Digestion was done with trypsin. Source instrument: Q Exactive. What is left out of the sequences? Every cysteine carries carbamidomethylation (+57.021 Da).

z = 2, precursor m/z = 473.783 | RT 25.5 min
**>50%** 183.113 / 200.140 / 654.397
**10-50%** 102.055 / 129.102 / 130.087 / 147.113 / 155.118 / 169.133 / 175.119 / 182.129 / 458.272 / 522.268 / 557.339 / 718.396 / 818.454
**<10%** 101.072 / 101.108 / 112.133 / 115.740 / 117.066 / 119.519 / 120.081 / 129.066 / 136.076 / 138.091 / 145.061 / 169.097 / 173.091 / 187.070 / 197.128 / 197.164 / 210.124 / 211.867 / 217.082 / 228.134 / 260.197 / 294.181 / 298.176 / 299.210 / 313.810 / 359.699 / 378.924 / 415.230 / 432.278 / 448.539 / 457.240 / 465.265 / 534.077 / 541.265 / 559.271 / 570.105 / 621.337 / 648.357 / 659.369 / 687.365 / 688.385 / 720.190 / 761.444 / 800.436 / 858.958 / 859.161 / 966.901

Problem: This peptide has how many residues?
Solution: Peptide length = 9 residues.

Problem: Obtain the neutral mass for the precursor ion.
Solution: M = (m/z − 1.00728) × 2 = 945.551 Da.

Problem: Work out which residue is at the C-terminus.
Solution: That is lysine (K).

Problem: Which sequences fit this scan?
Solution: KGLTDTALK [firm, 99%]

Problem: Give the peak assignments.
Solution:
- 147.11: y1 +K
- 260.20: y2 +L
- 432.28: y4 +TA
- 648.36: y6 +TD
- 761.44: y7 +L
- 818.45: y8 +G
- 299.21: b3 +KGL
- 687.37: b7
- 800.44: b8 +L
- 129.10: y1-H2O
- 130.09: y1-NH3
- 169.10: b2-NH3
- 101.11: a1
- 659.37: a7
- 465.27: p-NH3++

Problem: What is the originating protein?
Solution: DNA-directed RNA polymerase subunit beta' (rpoC, A0A7W8LMX4, Treponema ruminis), residues 768 to 776; it is shared, with other genes numbering 1.

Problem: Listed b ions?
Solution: b3, b7 and b8.

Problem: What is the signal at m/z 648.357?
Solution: You are looking at y6 at m/z 648.357, which corresponds to the last 6 residues (TDTALK), charge 1+.

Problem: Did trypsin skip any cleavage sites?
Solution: Number missed: 1, directly after K1.